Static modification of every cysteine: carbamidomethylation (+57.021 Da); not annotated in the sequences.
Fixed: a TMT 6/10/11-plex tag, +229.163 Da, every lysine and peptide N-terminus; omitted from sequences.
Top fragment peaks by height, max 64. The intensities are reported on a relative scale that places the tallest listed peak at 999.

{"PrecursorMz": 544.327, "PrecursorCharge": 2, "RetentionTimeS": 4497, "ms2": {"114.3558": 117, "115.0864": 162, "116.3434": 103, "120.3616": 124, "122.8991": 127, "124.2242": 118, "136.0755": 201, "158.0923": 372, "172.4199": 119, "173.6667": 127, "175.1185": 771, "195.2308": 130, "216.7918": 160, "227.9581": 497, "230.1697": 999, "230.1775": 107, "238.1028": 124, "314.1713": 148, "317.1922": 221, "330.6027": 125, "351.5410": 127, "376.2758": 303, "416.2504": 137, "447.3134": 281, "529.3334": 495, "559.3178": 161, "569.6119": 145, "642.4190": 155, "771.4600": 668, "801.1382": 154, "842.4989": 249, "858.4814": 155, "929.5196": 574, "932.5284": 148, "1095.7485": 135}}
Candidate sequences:
1) WLLEAAR (firm, 99%)
Mods: only the fixed ones
Chemical formula: C48[13C]4H83N12[15N]O12
Calculated monoisotopic mass: 1086.6389 Da
Marked peaks:
- intact tag, 230.1697
- y1, 175.1185
- b4, 771.4600
- b2, 529.3334
- y1-NH3, 158.0923
- b5, 842.4989
- y3, 317.1922
- y5, 559.3178
- b3, 642.4190
- LEA internal, 314.1713
- b1, 416.2504

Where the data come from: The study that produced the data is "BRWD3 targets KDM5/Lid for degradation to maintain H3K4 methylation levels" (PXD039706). Species: Drosophila melanogaster. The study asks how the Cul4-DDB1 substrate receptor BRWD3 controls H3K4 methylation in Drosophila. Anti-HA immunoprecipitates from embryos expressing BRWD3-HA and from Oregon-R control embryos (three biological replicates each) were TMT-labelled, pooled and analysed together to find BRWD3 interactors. Recorded for this sample: material: embryos; time: 18-24 h after egg laying; extract: anti-HA immunoprecipitation; mixed conditions: BRWD3-HA IP and Oregon-R control IP, 3 replicates each. Proteins were cut into peptides with trypsin. Instrument: Orbitrap Fusion, HCD.